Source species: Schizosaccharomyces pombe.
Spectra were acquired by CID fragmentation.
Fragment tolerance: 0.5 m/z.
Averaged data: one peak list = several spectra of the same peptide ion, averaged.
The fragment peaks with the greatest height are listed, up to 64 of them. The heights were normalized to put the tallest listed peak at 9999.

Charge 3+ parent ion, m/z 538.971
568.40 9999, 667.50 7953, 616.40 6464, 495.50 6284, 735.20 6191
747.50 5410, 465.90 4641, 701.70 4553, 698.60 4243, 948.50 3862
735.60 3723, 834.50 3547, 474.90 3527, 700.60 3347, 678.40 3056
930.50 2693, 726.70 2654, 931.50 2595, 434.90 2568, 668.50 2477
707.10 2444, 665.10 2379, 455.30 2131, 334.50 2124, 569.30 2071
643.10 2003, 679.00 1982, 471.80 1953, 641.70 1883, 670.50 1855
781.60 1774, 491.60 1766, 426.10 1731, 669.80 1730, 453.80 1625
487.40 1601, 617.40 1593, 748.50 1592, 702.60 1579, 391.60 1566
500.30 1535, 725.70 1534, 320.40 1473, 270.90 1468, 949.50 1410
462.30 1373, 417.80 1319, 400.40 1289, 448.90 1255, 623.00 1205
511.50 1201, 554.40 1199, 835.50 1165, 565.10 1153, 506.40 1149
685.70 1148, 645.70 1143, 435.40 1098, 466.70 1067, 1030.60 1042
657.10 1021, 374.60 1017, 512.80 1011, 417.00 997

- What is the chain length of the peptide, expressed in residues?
  A total of 14 residues.

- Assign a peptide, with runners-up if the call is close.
  VRQAIVNSMENLIK
P(correct): 99%

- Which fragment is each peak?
  334.50: b6^2, 391.60: b7^2, 417.80: y7^2, 434.90: b8^2, 455.30: b4, 474.90: y8^2, 487.40: y4, 500.30: b9^2, 565.10: b10^2, 568.40: b5, 569.30: b5 isotope, 616.40: y5, 617.40: y5 isotope, 667.50: b6, 668.50: b6 isotope, 678.40: b12^2, 735.20: b13^2, 747.50: y6, 748.50: y6 isotope, 781.60: b7, 834.50: y7, 835.50: y7 isotope, 948.50: y8, 949.50: y8 isotope, 1030.60: y9-NH3

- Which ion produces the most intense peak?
  The signal at m/z 568.40 corresponds to b5, namely the first 5 residues (VRQAI), charge 1+.